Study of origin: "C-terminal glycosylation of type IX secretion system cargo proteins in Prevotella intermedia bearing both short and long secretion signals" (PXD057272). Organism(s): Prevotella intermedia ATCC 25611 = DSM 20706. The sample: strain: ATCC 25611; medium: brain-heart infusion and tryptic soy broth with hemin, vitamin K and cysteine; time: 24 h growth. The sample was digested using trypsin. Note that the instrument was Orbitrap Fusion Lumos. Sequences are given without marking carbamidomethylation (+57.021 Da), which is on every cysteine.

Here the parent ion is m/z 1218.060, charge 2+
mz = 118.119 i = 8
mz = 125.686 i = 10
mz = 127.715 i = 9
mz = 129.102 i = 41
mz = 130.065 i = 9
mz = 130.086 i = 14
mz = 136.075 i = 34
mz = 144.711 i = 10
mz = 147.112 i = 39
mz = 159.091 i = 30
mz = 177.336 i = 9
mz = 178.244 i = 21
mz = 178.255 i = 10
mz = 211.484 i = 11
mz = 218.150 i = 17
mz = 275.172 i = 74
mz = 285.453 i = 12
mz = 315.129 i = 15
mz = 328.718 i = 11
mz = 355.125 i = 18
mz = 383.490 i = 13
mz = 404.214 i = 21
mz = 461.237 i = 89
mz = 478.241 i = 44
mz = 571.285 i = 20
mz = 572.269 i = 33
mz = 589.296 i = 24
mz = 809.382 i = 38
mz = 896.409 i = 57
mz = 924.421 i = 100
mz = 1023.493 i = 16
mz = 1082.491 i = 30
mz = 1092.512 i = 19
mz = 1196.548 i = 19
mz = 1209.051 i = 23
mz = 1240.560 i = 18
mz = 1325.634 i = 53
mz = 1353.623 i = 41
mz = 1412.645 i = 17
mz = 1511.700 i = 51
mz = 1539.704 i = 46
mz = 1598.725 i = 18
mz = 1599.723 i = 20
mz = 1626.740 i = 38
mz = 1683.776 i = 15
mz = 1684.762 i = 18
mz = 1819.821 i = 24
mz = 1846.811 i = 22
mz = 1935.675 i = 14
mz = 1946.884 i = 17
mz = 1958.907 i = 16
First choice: TGYRPSFDVCGLWSGYQGEGAK (very strong)
Calculated mass: 2434.1012 Da | Bond coverage: 14 of 21 | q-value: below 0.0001 | Precursor neutral mass: 2434.105 Da | Order not shown by the fragments: T1-R4, P5-D8, C10-G11
Fragment matches:
- 129.10: y1-H2O
- 130.09: y1-NH3
- 136.08: Imm-Y
- 147.11: y1
- 159.09: Imm-W
- 218.15: y2
- 275.17: y3
- 315.13: int QGE
- 404.21: y4
- 461.24: y5
- 478.24: b4
- 571.29: y6-H2O
- 572.27: y6-NH3
- 589.30: y6
- 896.41: y9
- 924.42: b8
- 1023.49: b9
- 1082.49: y10
- 1209.05: p-H2O++
- 1240.56: b11
- 1325.63: a12
- 1353.62: b12
- 1412.65: y13
- 1511.70: y14
- 1539.70: b13
- 1626.74: b14
- 1683.78: b15
- 1846.81: b16